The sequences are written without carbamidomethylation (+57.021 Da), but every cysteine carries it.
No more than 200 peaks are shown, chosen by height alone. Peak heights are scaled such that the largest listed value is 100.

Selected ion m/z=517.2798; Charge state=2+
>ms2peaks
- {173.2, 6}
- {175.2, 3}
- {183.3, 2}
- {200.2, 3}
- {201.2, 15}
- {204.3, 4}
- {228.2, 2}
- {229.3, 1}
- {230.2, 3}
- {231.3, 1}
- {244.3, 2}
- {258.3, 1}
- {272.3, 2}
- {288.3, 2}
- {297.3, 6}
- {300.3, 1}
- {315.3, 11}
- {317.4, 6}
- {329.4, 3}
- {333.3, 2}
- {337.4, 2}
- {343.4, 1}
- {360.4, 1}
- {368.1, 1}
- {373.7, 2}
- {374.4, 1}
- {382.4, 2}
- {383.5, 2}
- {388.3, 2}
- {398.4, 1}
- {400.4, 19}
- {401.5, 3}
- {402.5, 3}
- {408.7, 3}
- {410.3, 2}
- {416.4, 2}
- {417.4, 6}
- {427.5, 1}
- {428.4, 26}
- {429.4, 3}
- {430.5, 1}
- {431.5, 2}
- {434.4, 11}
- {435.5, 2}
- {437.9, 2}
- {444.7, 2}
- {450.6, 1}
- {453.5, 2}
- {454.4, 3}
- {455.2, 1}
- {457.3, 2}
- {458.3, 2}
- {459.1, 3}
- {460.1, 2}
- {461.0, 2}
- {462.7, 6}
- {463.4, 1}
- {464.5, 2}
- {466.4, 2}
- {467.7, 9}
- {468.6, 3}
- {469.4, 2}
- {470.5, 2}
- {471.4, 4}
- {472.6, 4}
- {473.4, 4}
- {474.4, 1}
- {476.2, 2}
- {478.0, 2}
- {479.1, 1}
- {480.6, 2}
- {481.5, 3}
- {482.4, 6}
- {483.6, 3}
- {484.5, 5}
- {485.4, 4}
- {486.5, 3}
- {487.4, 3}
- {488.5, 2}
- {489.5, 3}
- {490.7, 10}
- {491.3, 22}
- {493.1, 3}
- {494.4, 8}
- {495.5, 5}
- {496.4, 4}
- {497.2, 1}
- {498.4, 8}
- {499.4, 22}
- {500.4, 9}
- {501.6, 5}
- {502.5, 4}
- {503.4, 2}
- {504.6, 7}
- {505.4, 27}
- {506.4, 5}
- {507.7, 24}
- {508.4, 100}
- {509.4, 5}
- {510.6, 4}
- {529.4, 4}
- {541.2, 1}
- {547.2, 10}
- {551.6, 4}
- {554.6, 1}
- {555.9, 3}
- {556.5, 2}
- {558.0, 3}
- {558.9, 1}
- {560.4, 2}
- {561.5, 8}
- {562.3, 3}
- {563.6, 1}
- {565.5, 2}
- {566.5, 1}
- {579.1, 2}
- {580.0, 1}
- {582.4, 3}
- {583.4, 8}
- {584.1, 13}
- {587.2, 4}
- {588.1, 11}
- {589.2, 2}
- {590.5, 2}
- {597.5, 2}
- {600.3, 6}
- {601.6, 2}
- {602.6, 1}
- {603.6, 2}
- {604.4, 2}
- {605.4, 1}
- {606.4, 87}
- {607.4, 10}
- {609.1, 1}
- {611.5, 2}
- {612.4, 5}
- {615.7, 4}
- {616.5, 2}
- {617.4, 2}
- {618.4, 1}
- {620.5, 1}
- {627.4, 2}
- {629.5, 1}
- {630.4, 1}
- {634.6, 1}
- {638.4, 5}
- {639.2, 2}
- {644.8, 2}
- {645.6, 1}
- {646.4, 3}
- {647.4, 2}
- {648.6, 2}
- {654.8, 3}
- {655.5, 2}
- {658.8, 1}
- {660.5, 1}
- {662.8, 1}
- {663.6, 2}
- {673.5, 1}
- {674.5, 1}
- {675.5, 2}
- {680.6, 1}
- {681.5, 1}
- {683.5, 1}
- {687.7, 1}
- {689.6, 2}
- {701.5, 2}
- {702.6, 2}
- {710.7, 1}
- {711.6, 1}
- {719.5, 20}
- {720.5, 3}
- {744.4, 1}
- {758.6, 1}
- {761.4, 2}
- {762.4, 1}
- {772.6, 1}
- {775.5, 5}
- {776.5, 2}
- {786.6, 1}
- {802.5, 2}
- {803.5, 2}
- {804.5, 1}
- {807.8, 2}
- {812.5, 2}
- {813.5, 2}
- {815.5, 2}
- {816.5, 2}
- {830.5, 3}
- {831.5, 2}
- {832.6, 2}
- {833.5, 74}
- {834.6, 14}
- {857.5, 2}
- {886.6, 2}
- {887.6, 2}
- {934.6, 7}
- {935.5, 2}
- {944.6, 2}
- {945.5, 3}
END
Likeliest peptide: VTNITATEGK (99%)
Chemical formula: C43H76N12O17
Error: -0.1 ppm
Matched intensity: 50%
Backbone bonds with an ion: 8 of 9
Neutral mass: 1032.545 Da
Order taken from the database: G9-K10
Identified fragments: a2 at 173.2, b2 at 201.2, y2 at 204.3, b3-H2O at 297.3, b3 at 315.3, y3 at 333.3, a4 at 400.4, b4-H2O at 410.3, b4 at 428.4, b4 iso1 at 429.4, y4 at 434.4, y4 iso1 at 435.5, y9^2 at 467.7, y5-H2O at 487.4, y5 at 505.4, y5 iso1 at 506.4, p-H2O^2 at 508.4, b5 at 529.4, b6-H2O at 582.4, b6-NH3 at 583.4, y6 at 606.4, y6 iso1 at 607.4, y7 at 719.5, y7 iso1 at 720.5, b8-H2O at 812.5, y8-H2O at 815.5, y8-H2O iso1 at 816.5, b8 at 830.5, b8 iso1 at 831.5, y8 at 833.5, y8 iso1 at 834.6, y9 at 934.6, y9 iso1 at 935.5

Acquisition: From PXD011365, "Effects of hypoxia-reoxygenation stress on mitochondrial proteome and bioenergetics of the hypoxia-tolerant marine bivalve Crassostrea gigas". The sample derives from Magallana gigas. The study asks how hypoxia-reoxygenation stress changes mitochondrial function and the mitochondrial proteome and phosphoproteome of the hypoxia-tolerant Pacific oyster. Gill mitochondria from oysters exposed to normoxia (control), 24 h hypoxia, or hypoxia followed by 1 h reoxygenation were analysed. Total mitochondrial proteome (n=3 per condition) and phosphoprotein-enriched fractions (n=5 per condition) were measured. Experimental condition: material: gill mitochondria; extract: phosphoprotein-enriched mitochondrial proteins. Protease used: trypsin. Fragment masses are of low resolution, good to about 0.5 m/z.